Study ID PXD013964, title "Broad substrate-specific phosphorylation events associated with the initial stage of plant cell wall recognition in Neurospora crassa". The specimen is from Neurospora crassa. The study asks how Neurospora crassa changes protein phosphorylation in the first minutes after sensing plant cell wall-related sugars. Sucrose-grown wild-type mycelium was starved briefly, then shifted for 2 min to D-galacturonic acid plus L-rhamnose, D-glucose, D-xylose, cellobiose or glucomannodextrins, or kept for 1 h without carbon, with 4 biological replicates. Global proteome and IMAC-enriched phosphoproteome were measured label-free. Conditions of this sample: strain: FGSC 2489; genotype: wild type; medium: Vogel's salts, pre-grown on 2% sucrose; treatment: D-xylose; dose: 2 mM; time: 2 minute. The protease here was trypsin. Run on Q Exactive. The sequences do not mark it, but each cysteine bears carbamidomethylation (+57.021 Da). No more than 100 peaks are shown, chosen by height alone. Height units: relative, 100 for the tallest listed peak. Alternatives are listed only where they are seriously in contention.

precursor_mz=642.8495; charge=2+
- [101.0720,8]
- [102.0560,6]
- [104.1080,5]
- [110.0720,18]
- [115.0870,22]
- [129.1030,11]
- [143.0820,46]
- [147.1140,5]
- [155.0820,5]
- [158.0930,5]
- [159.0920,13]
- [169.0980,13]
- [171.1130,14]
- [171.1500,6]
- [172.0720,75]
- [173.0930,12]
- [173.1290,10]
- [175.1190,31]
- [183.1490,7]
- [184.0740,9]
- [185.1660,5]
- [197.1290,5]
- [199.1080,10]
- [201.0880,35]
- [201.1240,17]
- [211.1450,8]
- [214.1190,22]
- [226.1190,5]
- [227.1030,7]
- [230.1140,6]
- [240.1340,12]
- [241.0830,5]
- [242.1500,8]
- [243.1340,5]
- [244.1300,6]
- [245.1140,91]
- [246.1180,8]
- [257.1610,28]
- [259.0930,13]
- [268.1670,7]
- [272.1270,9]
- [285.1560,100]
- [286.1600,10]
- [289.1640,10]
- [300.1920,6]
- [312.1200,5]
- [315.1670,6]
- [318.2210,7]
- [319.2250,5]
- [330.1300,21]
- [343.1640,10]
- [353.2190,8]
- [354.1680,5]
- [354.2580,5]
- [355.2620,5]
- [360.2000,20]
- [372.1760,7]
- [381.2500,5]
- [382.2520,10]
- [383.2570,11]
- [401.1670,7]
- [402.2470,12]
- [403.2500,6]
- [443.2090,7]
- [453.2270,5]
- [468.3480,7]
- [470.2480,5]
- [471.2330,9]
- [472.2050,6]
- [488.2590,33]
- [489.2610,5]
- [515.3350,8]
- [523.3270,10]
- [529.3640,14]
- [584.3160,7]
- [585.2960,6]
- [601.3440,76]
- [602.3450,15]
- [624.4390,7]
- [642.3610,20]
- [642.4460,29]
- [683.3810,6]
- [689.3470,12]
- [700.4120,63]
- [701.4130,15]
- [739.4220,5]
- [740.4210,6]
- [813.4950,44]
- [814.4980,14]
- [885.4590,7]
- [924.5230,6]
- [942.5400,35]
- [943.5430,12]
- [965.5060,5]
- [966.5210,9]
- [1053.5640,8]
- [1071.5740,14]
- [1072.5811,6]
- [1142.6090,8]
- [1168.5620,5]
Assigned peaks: 175.1190 -> y1+ | 289.1640 -> y2+ | 360.2000 -> y3+ | 488.2590 -> y4+ | 601.3440 -> y5+ | 700.4120 -> y6+ | 813.4950 -> y7+ | 942.5400 -> y8+ | 1071.5740 -> y9+ | 1142.6090 -> y10+ | 143.0820 -> b2+ | 214.1190 -> b3+ | 343.1640 -> b4+ | 472.2050 -> b5+ | 158.0930 -> y1-NH3+ | 470.2480 -> y4-H2O+ | 471.2330 -> y4-NH3+ | 584.3160 -> y5-NH3+ | 683.3810 -> y6-NH3+ | 924.5230 -> y8-H2O+ | 1053.5640 -> y9-H2O+ | 115.0870 -> a2+ | 315.1670 -> a4+ | 272.1270 -> AAE internal | 312.1200 -> AEE-H2O internal | 330.1300 -> AEE internal | 354.1680 -> EEL-H2O internal | 372.1760 -> EEL internal | 401.1670 -> AAEE internal | 101.0720 -> Q immonium | 102.0560 -> E immonium | 489.2610 -> y4+ 13C | 602.3450 -> y5+ 13C | 701.4130 -> y6+ 13C | 814.4980 -> y7+ 13C | 943.5430 -> y8+ 13C | 1072.5811 -> y9+ 13C
Match: AAAEELVLQANR
How sure: secure
Mods: none
Calculated mass: 1283.6834 Da
Error: +0.8 ppm
Bonds covered: 10 of 11
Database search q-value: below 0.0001
Source protein: Sterol-4-alpha-carboxylate 3-dehydrogenase ERG26, decarboxylating (NCU02693, Q7SH36)
Protein positions: 162-173
Neutral mass: 1283.684 Da